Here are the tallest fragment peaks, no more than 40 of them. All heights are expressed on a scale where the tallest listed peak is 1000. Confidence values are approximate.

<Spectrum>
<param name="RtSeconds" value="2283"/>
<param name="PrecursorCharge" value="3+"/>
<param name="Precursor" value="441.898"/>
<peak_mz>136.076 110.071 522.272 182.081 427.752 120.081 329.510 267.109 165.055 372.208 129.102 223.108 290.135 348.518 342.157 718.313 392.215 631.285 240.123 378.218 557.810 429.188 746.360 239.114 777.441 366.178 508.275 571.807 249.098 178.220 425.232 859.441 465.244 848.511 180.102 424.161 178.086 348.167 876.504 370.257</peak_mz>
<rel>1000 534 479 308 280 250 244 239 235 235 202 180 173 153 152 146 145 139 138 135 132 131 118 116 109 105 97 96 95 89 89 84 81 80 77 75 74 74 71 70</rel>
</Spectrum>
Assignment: HEVVLDRHGVY
Reliability: near certain
Modified residues: none | Chemical formula: C59H90N18O17 | Bonds covered: 7 of 10 | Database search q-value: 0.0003 | Residues the ladder does not order: H1-E2, D6-R7, H8-G9
Annotation:
110.071 → H immonium
136.076 → Y immonium
182.081 → y1
239.114 → a2
249.098 → b2-H2O
267.109 → b2
348.167 → b3-H2O
366.178 → b3
425.232 → b7++
465.244 → b4
522.272 → b9++
571.807 → b10++
746.360 → y6
859.441 → y7

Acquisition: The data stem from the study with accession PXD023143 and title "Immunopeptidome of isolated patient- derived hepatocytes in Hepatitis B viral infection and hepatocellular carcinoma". Sampled organism(s): Homo sapiens. Conditions of this sample: extract: HLA-I bound peptides (immunoprecipitation). Was there a digestion step? No, the peptides were measured without protease treatment. Acquisition details: instrument Orbitrap Fusion Lumos, fragmentation HCD.